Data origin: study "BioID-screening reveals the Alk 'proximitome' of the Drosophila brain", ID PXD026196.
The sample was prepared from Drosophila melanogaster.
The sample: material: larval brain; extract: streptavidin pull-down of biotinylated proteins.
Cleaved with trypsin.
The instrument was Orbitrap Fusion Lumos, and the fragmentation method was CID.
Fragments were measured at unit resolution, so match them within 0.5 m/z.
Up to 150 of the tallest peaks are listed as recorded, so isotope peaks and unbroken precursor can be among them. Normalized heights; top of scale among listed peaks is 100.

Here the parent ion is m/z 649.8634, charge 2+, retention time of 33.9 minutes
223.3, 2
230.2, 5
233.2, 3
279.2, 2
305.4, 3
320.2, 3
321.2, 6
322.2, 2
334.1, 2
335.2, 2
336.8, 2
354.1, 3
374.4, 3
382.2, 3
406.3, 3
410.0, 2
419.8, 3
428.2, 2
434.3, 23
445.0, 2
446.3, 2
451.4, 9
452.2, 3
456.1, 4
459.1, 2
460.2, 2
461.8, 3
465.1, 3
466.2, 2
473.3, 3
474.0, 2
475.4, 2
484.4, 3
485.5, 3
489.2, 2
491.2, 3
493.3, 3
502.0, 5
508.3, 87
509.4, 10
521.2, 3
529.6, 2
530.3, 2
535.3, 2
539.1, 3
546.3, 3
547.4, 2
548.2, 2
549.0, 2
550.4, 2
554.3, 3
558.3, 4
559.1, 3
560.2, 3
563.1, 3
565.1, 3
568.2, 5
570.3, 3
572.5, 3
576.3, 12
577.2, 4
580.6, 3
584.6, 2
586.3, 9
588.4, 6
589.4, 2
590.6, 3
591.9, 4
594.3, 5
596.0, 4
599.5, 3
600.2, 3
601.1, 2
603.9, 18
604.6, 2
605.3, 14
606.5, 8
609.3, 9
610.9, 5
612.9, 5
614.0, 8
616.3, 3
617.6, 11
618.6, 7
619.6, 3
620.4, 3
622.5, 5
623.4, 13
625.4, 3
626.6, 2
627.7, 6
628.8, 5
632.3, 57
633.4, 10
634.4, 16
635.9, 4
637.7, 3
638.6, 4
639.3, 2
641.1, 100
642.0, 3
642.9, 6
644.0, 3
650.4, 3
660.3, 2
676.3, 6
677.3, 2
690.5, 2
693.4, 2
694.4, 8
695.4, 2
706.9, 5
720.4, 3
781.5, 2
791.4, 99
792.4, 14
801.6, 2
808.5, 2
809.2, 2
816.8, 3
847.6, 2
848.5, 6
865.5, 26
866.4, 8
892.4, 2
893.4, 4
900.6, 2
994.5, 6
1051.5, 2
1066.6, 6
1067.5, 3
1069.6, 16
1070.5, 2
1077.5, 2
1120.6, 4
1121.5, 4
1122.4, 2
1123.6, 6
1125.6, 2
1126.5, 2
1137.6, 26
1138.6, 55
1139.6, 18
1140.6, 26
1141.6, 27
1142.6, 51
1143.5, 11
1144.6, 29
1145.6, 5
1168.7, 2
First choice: (tmtpro)-EGNADGK(tmtpro) (prob. 0.95)
Mass error: -0.1 ppm
Backbone bonds with an ion: 6 of 6
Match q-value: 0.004
Protein: Elongation factor 1-alpha 1 (eEF1alpha1, P08736)
Species: Drosophila melanogaster
Neutral mass: 1297.712 Da
Order not shown by the fragments: none
Annotated peaks:
y1 451.4
y2 508.3
y3 623.4
y4 694.4
y5 808.5
y6 865.5
b1 434.3
b3 605.3
b5 791.4
b2-18 473.3
a1 406.3
parent-18^2 641.1
y1 isotope 452.2
y2 isotope 509.4
y4 isotope 695.4
b5 isotope 792.4
y6 isotope 866.4